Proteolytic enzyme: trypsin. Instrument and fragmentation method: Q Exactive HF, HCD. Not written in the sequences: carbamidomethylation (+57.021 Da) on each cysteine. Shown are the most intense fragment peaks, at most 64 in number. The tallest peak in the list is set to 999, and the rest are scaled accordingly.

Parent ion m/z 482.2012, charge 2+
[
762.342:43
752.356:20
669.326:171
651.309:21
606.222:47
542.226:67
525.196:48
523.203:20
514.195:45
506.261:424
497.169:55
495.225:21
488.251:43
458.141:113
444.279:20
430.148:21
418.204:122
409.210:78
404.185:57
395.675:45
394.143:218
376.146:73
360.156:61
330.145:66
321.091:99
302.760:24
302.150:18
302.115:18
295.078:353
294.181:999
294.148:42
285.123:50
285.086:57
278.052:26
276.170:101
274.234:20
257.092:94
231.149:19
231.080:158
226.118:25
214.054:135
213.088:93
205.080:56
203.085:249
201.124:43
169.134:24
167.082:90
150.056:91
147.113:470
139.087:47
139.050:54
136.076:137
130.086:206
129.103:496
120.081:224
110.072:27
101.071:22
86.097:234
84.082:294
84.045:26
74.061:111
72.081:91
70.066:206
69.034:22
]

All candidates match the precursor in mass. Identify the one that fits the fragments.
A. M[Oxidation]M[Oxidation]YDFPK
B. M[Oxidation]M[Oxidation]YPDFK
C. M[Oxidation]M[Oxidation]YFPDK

Answer: B, M[Oxidation]M[Oxidation]YPDFK.

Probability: 0.99
Peak assignments: 70.066 is imm. P, 84.082 is imm. K-NH3, 120.081 is imm. F, 129.103 is y1-H2O, 130.086 is y1-NH3, 136.076 is imm. Y, 147.113 is y1, 213.088 is int. PD, 231.080 is b2-CH4SO, 276.170 is y2-H2O, 294.181 is y2, 295.078 is b2, 360.156 is int. PDF, 394.143 is b3-CH4SO, 409.210 is y3, 430.148 is a3, 458.141 is b3, 488.251 is y4-H2O, 506.261 is y4, 606.222 is b5-CH4SO, 651.309 is y5-H2O, 669.326 is y5, 752.356 is y6-CH4SO